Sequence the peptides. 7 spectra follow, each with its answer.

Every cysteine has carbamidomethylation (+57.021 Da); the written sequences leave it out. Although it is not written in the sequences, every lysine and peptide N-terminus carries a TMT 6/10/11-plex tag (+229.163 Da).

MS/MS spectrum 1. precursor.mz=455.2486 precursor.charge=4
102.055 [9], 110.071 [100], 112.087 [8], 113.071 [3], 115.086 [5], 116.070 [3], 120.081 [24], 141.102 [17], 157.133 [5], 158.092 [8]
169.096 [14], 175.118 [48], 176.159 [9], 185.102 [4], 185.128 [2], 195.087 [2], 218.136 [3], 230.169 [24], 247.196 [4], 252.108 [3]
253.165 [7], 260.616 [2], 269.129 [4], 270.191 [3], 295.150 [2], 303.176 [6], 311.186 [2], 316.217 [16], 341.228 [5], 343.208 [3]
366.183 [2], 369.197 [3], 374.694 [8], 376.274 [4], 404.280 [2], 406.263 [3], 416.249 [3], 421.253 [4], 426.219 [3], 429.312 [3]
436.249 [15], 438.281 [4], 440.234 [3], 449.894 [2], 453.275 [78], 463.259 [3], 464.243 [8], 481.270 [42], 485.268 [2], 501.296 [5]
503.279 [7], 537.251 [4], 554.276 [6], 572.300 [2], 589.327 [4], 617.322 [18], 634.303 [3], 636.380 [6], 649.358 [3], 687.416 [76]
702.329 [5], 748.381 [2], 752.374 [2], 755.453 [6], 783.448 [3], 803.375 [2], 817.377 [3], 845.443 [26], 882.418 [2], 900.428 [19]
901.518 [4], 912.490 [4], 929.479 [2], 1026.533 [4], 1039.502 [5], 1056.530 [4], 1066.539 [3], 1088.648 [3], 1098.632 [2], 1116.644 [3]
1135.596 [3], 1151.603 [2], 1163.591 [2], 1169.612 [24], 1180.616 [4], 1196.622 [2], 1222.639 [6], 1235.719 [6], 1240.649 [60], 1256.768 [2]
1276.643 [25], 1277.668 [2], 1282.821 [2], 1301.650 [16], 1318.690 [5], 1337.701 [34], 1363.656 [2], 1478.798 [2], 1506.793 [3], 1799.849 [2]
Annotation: 175.118 y(1) +R, 369.197 y(3) +GH, 185.102 y(3)(2+), 426.219 y(4) +G, 702.329 y(6) +FE, 803.375 y(7) +T, 900.428 y(8) +P, 1056.530 y(9) +R, 1169.612 y(10) +I, 1240.649 y(11) +A, 1337.701 y(12) +P, 481.270 b(2) +NH, 649.358 b(4) +PA, 1116.644 b(8), 1506.793 b(12), 158.092 y(1)-NH3, 295.150 y(2)-NH3, 537.251 y(5)-H2O, 269.129 y(5)-H2O(2+), 882.418 y(8)-H2O, 1039.502 y(9)-NH3, 1151.603 y(10)-H2O, 1222.639 y(11)-H2O, 463.259 b(2)-H2O, 464.243 b(2)-NH3, 901.518 b(6)-NH3, 1098.632 b(8)-H2O, 316.217 a(1), 453.275 a(2), 1088.648 a(8), 1478.798 a(12), 141.102 internal PA-CO, 157.133 internal AI-CO, 169.096 internal PA, 185.128 internal AI, 195.087 internal GH, 252.108 internal GGH, 270.191 internal IR, 341.228 internal AIR, 438.281 internal PAIR, 636.380 internal PAIRPT, 102.055 imm E, 110.071 imm H, 112.087 imm R-NH3, 120.081 imm F, 230.169 intact tag
Best match: NHPAIRPTFEGGHR (prob. 99%)
Matched intensity: 65%

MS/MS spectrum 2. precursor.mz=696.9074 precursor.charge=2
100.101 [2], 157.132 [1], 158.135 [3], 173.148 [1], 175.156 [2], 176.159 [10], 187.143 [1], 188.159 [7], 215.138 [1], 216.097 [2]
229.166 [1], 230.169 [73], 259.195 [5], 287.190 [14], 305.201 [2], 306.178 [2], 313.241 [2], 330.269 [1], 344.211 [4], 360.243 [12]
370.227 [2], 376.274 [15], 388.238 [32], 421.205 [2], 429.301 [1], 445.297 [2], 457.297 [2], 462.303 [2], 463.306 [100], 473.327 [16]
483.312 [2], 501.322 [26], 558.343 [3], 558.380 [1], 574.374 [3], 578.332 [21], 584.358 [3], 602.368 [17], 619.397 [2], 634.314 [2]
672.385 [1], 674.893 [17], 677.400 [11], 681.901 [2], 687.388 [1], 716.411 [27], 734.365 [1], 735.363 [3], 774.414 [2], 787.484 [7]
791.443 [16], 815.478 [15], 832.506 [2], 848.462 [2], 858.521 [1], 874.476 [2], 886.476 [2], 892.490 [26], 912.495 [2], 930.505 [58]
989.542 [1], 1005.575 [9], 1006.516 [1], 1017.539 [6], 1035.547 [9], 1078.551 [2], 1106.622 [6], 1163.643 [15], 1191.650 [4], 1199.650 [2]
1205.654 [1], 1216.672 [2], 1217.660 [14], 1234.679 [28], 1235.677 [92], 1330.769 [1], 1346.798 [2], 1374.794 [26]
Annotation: 376.274 y(1) +K, 463.306 y(2) +S, 578.332 y(3) +D, 677.400 y(4) +V, 791.443 y(5) +N, 892.490 y(6) +T, 1005.575 y(7) +I, 1106.622 y(8) +T, 287.190 b(1) +G, 388.238 b(2) +T, 501.322 b(3) +I, 602.368 b(4) +T, 716.411 b(5) +N, 815.478 b(6) +V, 930.505 b(7) +D, 1017.539 b(8) +S, 445.297 y(2)-H2O, 774.414 y(5)-NH3, 874.476 y(6)-H2O, 370.227 b(2)-H2O, 483.312 b(3)-H2O, 584.358 b(4)-H2O, 912.495 b(7)-H2O, 259.195 a(1), 360.243 a(2), 473.327 a(3), 574.374 a(4), 787.484 a(6), 989.542 a(8), 187.143 internal TI-CO, 215.138 internal TI, 216.097 internal TN, 230.169 intact tag
Best match: GTITNVDSK (prob. 99%)
Matched intensity: 65%

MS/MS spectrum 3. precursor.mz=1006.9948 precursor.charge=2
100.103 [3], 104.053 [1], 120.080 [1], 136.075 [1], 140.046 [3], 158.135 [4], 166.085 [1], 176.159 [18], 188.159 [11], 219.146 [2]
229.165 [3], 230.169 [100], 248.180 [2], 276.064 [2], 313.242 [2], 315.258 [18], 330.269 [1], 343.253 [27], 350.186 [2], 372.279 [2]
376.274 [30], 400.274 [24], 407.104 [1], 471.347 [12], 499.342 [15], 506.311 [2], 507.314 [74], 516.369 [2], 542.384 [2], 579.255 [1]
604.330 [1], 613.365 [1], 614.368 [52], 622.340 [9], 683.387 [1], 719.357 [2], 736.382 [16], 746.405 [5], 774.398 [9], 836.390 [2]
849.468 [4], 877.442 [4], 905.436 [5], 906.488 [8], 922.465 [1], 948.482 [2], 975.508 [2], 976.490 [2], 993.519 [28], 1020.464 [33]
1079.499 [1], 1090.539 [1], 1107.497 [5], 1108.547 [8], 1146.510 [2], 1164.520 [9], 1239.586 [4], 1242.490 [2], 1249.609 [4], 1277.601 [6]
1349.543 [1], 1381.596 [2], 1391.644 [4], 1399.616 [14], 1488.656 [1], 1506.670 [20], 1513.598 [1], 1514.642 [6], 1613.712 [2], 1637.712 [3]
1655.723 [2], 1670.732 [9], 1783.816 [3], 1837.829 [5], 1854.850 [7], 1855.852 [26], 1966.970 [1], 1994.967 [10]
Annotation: 376.274 y(1) +K, 507.314 y(2) +M, 622.340 y(3) +D, 736.382 y(4) +N, 849.468 y(5) +I, 906.488 y(6) +G, 993.519 y(7) +S, 1108.547 y(8) +D, 1239.586 y(9) +M, 1399.616 y(10) +C, 1514.642 y(11) +D, 1613.712 y(12) +V, 1670.732 y(13) +G, 343.253 b(1) +L, 400.274 b(2) +G, 499.342 b(3) +V, 614.368 b(4) +D, 774.398 b(5) +C, 905.436 b(6) +M, 1020.464 b(7) +D, 1107.497 b(8) +S, 1164.520 b(9) +G, 1277.601 b(10) +I, 1391.644 b(11) +N, 1506.670 b(12) +D, 1637.712 b(13) +M, 604.330 y(3)-H2O, 719.357 y(4)-NH3, 975.508 y(7)-H2O, 976.490 y(7)-NH3, 1090.539 y(8)-H2O, 1381.596 y(10)-H2O, 1146.510 b(9)-H2O, 1488.656 b(12)-H2O, 315.258 a(1), 372.279 a(2), 471.347 a(3), 746.405 a(5), 877.442 a(6), 1079.499 a(8), 1249.609 a(10), 276.064 internal DC, 407.104 internal DCM, 104.053 imm M, 230.169 intact tag
Best match: LGVDCMDSGINDMK (prob. 99%)
Matched intensity: 82%

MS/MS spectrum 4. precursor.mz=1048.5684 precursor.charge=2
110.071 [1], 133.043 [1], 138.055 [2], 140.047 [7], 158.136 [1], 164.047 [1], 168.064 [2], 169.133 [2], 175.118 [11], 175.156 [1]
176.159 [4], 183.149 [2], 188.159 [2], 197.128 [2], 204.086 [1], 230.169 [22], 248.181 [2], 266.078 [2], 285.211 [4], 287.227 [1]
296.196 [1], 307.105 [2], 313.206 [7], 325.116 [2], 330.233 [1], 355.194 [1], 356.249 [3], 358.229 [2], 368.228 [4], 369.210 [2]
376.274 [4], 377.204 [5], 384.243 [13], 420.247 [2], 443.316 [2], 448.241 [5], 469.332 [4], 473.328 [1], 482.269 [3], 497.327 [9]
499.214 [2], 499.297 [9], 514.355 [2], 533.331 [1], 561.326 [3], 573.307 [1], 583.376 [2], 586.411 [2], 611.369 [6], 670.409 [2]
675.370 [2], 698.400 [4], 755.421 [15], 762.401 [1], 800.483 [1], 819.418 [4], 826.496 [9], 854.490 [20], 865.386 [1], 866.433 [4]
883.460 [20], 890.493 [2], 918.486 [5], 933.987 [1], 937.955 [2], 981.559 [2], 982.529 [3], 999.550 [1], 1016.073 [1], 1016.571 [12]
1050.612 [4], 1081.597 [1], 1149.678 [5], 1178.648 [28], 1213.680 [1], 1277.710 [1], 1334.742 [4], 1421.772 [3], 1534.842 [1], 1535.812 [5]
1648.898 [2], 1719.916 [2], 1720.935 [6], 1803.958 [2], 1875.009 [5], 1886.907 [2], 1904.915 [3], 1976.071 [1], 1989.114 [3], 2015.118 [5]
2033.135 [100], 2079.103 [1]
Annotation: 175.118 y(1) +R, 499.297 y(4) +NPI, 883.460 y(8), 982.529 y(9) +V, 1081.597 y(10) +V, 1178.648 y(11) +P, 1277.710 y(12) +V, 1334.742 y(13) +G, 1421.772 y(14) +S, 1535.812 y(15) +N, 1648.898 y(16) +I, 377.204 b(1) +M[+15.9949], 448.241 b(2) +A, 561.326 b(3) +I, 675.370 b(4) +N, 762.401 b(5) +S, 819.418 b(6) +G, 918.486 b(7) +V, 1213.680 b(10) +PVV, 368.228 y(3)-NH3, 482.269 y(4)-NH3, 866.433 y(8)-NH3, 384.243 b(2)-CH4SO, 497.327 b(3)-CH4SO, 611.369 b(4)-CH4SO, 698.400 b(5)-CH4SO, 755.421 b(6)-CH4SO, 854.490 b(7)-CH4SO, 1050.612 b(9)-CH4SO, 1149.678 b(10)-CH4SO, 420.247 a(2), 533.331 a(3), 890.493 a(7), 1016.571 precursor-CH4SO(2+), 296.196 internal VPV, 355.194 internal VPGT, 499.214 internal PGTEN, 230.169 intact tag
Best match: M[+15.9949]AINSGVPVVPGTENPIR (prob. 99%)
Matched intensity: 52%

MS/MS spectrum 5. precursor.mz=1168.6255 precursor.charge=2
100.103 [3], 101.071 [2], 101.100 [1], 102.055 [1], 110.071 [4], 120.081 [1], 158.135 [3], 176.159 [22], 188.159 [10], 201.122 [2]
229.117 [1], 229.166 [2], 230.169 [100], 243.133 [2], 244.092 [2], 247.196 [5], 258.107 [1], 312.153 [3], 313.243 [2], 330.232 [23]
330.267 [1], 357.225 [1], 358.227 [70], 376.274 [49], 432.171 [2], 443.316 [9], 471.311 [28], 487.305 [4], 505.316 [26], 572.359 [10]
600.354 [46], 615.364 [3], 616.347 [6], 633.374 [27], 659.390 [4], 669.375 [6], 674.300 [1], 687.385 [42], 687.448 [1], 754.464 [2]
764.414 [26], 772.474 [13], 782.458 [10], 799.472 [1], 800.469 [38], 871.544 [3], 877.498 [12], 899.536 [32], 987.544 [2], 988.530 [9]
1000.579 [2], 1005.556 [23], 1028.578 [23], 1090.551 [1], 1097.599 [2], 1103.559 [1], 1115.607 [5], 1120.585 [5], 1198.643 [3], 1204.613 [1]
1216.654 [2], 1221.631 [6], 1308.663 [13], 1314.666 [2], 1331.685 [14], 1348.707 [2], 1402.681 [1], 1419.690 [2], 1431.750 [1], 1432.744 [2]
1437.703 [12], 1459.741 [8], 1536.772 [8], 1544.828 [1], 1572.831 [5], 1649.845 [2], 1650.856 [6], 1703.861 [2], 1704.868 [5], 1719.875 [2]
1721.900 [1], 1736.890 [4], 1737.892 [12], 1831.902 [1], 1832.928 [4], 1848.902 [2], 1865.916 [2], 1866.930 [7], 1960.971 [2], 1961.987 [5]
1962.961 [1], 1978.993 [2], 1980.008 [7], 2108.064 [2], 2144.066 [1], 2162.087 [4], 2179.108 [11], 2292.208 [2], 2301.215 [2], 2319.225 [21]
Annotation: 376.274 y(1) +K, 505.316 y(2) +E, 633.374 y(3) +Q, 764.414 y(4) +M, 877.498 y(5) +L, 1005.556 y(6) +Q, 1120.585 y(7) +D, 1221.631 y(8) +T, 1308.663 y(9) +S, 1437.703 y(10) +E, 1536.772 y(11) +V, 1649.845 y(12) +L, 1736.890 y(13) +S, 1865.916 y(14) +E, 358.227 b(1) +Q, 471.311 b(2) +L, 600.354 b(3) +E, 687.385 b(4) +S, 800.469 b(5) +L, 899.536 b(6) +V, 1028.578 b(7) +E, 1115.607 b(8) +S, 1216.654 b(9) +T, 1331.685 b(10) +D, 1459.741 b(11) +Q, 1572.831 b(12) +L, 1703.861 b(13) +M, 1960.971 b(15) +QE, 487.305 y(2)-H2O, 615.364 y(3)-H2O, 616.347 y(3)-NH3, 987.544 y(6)-H2O, 988.530 y(6)-NH3, 1103.559 y(7)-NH3, 1204.613 y(8)-NH3, 1419.690 y(10)-H2O, 1719.875 y(13)-NH3, 1848.902 y(14)-NH3, 1961.987 y(15)-NH3, 669.375 b(4)-H2O, 782.458 b(5)-H2O, 1097.599 b(8)-H2O, 1198.643 b(9)-H2O, 1314.666 b(10)-NH3, 330.232 a(1), 443.316 a(2), 572.359 a(3), 659.390 a(4), 772.474 a(5), 871.544 a(6), 1000.579 a(7), 1431.750 a(11), 1544.828 a(12), 201.122 internal SL, 229.117 internal VE, 243.133 internal LE, 244.092 internal DQ, 258.107 internal QE, 432.171 internal STDQ, 101.071 imm Q, 102.055 imm E, 230.169 intact tag
Best match: QLESLVESTDQLMQEK (prob. 99%)
Matched intensity: 83%

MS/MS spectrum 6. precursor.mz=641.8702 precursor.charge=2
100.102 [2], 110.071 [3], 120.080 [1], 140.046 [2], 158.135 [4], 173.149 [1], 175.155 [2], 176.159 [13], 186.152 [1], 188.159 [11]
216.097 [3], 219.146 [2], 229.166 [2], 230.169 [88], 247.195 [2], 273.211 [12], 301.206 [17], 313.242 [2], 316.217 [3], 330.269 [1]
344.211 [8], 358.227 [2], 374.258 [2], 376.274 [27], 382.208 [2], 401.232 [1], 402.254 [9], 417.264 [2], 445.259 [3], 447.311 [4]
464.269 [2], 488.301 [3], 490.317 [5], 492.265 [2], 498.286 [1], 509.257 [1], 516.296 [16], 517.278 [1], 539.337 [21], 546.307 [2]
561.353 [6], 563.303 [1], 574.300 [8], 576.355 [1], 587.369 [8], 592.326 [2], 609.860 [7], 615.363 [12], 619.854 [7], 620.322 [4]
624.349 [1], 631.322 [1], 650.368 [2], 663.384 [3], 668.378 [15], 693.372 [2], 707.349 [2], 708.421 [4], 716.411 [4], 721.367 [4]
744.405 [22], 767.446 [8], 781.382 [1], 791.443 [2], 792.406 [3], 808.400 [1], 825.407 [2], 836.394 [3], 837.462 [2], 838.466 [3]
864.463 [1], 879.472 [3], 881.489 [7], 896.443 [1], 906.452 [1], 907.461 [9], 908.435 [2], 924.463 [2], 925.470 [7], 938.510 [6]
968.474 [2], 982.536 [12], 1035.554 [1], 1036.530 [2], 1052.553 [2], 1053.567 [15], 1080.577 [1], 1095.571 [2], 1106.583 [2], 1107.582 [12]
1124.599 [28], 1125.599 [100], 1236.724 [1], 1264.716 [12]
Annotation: 376.274 y(1) +K, 539.337 y(2) +Y, 668.378 y(3) +E, 767.446 y(4) +V, 881.489 y(5) +N, 982.536 y(6) +T, 301.206 b(1) +A, 402.254 b(2) +T, 516.296 b(3) +N, 615.363 b(4) +V, 744.405 b(5) +E, 907.461 b(6) +Y, 650.368 y(3)-H2O, 864.463 y(5)-NH3, 498.286 b(3)-H2O, 273.211 a(1), 374.258 a(2), 488.301 a(3), 587.369 a(4), 716.411 a(5), 879.472 a(6), 230.169 intact tag
Best match: ATNVEYK (prob. 90%)
Matched intensity: 45%

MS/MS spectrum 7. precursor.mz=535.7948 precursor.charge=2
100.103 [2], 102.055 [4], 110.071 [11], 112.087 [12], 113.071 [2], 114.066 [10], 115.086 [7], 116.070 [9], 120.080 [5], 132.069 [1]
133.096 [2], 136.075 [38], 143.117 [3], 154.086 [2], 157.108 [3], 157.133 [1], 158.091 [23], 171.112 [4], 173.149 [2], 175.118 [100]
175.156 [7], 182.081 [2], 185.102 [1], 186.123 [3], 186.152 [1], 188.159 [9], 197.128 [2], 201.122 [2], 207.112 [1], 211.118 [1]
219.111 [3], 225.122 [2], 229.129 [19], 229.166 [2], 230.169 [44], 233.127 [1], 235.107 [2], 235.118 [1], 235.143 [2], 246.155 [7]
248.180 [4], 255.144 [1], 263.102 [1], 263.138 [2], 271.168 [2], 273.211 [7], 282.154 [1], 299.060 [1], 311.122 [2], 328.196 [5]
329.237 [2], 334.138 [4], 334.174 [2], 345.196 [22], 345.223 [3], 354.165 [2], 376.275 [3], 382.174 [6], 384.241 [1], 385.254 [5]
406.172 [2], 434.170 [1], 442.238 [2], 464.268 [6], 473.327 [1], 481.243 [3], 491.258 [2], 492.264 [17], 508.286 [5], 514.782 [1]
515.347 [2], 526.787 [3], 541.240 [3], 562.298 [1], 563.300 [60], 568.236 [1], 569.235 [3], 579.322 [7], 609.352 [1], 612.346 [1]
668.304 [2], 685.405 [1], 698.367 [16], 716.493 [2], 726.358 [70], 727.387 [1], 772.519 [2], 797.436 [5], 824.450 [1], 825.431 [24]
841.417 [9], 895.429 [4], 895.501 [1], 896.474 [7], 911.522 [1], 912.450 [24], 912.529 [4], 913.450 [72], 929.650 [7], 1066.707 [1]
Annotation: 175.118 y(1) +R, 246.155 y(2) +A, 345.223 y(3) +V, 508.286 y(4) +Y, 579.322 y(5) +A, 345.196 b(1) +D, 492.264 b(2) +F, 563.300 b(3) +A, 726.358 b(4) +Y, 825.431 b(5) +V, 896.474 b(6) +A, 157.108 y(1)-H2O, 158.091 y(1)-NH3, 229.129 y(2)-NH3, 328.196 y(3)-NH3, 491.258 y(4)-NH3, 562.298 y(5)-NH3, 464.268 a(2), 698.367 a(4), 797.436 a(5), 526.787 precursor-H2O(2+), 143.117 internal VA-CO, 171.112 internal VA, 207.112 internal AY-CO, 219.111 internal FA, 235.107 internal AY, 235.143 internal YV-CO, 263.138 internal YV, 334.174 internal AYV, 382.174 internal FAY, 481.243 internal FAYV, 112.087 imm R-NH3, 120.080 imm F, 136.075 imm Y, 230.169 intact tag
Best match: DFAYVAR (prob. 99%)
Matched intensity: 66%

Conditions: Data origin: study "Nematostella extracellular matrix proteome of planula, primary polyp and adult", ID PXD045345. The sample was taken from Nematostella vectensis. The proteins were cleaved with trypsin. Instrument: Q Exactive.